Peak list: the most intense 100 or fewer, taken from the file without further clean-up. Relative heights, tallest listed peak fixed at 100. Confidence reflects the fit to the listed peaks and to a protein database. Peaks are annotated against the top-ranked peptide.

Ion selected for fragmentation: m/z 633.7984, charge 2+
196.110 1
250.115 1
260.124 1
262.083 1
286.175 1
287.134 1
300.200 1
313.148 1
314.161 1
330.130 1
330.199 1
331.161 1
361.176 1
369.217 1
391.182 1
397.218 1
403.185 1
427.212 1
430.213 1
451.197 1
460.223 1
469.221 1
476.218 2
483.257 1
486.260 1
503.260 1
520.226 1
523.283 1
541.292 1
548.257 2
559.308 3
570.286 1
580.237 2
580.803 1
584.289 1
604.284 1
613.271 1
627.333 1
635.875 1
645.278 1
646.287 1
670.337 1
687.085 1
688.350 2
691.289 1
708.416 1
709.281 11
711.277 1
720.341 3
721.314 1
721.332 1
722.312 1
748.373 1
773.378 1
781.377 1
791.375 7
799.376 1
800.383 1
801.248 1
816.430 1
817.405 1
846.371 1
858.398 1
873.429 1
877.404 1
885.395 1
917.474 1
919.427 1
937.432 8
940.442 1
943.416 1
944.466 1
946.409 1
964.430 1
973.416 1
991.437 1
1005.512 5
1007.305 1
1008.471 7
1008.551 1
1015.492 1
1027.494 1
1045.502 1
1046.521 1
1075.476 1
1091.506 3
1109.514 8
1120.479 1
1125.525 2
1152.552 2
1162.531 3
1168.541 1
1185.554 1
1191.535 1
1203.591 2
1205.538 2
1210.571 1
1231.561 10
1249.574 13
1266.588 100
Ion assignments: 391.182: y3+, 520.226: y4+, 720.341: y6+, 791.375: y7+, 1005.512: y8+, 503.260: y8++, 1152.552: y9+, 262.083: b2+, 476.218: b3+, 991.437: b8+, 1120.479: b9+, 483.257: b4-CH4SO+, 858.398: b7-H2O+, 1266.588: prec+
Match: NM[Oxidation]K[hydroxyisobutyryl]ATVEDEK
Probability correct: 0.40
Runners-up: none found
Precursor neutral mass: 1265.582 Da

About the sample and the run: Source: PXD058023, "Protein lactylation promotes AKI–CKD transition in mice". Sample origin: Mus musculus. The proteins were cleaved with trypsin. Analysis was carried out on timsTOF Pro. Fragments with a clear isotope pattern were recalculated as singly charged ions.